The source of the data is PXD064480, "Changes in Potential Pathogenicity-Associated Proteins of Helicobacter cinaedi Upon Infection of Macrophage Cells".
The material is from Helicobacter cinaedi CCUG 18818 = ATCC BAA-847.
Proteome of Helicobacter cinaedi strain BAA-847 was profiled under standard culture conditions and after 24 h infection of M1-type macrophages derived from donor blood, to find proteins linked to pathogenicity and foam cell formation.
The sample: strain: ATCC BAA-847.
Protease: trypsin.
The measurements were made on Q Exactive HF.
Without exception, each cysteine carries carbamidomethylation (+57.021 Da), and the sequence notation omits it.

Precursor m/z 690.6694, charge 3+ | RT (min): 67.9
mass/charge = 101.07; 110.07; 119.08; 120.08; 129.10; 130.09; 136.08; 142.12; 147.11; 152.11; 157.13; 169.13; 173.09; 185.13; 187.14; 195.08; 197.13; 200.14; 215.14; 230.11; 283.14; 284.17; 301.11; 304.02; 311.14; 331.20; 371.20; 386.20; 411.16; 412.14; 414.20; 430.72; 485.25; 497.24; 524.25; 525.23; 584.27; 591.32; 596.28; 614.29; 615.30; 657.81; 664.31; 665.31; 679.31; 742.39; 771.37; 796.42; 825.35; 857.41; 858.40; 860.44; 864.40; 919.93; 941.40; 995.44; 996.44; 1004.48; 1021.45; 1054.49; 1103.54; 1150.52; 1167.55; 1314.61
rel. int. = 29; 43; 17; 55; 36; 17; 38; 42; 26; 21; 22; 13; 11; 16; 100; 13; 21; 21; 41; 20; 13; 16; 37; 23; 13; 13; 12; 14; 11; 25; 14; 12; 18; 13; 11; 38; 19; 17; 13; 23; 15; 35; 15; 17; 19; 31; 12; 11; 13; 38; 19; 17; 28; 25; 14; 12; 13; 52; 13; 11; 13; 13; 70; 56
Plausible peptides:
1) LTQGENIFYFDKENSHK (confidence 99%)
Mods: none
Molecular formula: C93H136N24O30
Error: +0.5 ppm
Explained intensity: 63%
From protein: HP0268 domain-containing protein (HCBAA847_2131, A0AAI8MKS3)
Peaks accounted for: 101.07 = imm. Q | 110.07 = imm. H | 120.08 = imm. F | 129.10 = y1-H2O | 130.09 = y1-NH3 | 136.08 = imm. Y | 147.11 = y1 | 187.14 = a2 | 197.13 = b2-H2O | 215.14 = b2 | 230.11 = int. TQ | 283.14 = int. FY-CO | 284.17 = y2 | 301.11 = int. GEN | 311.14 = int. FY | 371.20 = y3 | 414.20 = int. GENI | 485.25 = y4 | 584.27 = y9 2+ | 596.28 = y5-H2O | 614.29 = y5 | 657.81 = y10 2+ | 742.39 = y6 | 771.37 = y12 2+ | 857.41 = y7 | 864.40 = y14 2+ | 919.93 = y15-NH3 2+ | 1004.48 = y8 | 1150.52 = y9-NH3 | 1167.55 = y9 | 1314.61 = y10